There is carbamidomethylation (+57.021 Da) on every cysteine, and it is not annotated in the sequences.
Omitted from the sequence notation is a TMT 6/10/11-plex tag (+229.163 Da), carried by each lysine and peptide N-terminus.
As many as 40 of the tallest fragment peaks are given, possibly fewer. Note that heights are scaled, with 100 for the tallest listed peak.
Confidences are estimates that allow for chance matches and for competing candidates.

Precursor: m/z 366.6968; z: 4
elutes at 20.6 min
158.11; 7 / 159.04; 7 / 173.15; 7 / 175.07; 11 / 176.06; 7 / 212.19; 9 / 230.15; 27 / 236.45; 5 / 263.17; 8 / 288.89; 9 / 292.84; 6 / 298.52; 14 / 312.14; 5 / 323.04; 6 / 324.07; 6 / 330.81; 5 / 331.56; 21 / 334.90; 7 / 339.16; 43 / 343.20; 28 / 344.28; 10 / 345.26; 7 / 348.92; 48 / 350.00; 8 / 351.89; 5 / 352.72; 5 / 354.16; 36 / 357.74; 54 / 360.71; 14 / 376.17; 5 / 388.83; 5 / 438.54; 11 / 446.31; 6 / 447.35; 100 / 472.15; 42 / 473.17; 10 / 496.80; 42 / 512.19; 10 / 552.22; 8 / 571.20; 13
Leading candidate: IQ[+0.9840]VWHEEHR, 98%
Mods: deamidation on Q2
Calculated mass: 1462.7520 Da
Error: +4.2 ppm
Share of listed intensity explained: 50%
Bond coverage: 7 of 8
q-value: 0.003
Source protein: Moesin (MSN, P26038)
Organism: Homo sapiens
Peaks accounted for:
158.11; 7 [?] / 159.04; 7 [immonium W] / 173.15; 7 [?] / 175.07; 11 [y_1] / 176.06; 7 [?] / 212.19; 9 [?] / 230.15; 27 [?] / 236.45; 5 [?] / 263.17; 8 [?] / 288.89; 9 [?] / 292.84; 6 [?] / 298.52; 14 [y_6³⁺] / 312.14; 5 [y_2] / 323.04; 6 [?] / 324.07; 6 [?] / 330.81; 5 [?] / 331.56; 21 [y_7³⁺] / 334.90; 7 [?] / 339.16; 43 [?] / 343.20; 28 [b_1] / 344.28; 10 [?] / 345.26; 7 [?] / 348.92; 48 [?] / 350.00; 8 [?] / 351.89; 5 [?] / 352.72; 5 [?] / 354.16; 36 [y_5²⁺] / 357.74; 54 [?] / 360.71; 14 [?] / 376.17; 5 [?] / 388.83; 5 [?] / 438.54; 11 [?] / 446.31; 6 [?] / 447.35; 100 [y_6²⁺] / 472.15; 42 [b_2] / 473.17; 10 [b_2+i] / 496.80; 42 [y_7²⁺] / 512.19; 10 [b_6²⁺] / 552.22; 8 [?] / 571.20; 13 [b_3]

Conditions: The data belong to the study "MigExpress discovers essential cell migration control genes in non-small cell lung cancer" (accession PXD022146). Taxon: Homo sapiens. Sample conditions: material: cultured cells (cell lysate); medium: RPMI with 10% FBS. enzyme=trypsin. Fragmentation was carried out by CID, with Orbitrap Fusion Lumos as the instrument. MS2 resolution: low (0.5 m/z tolerance).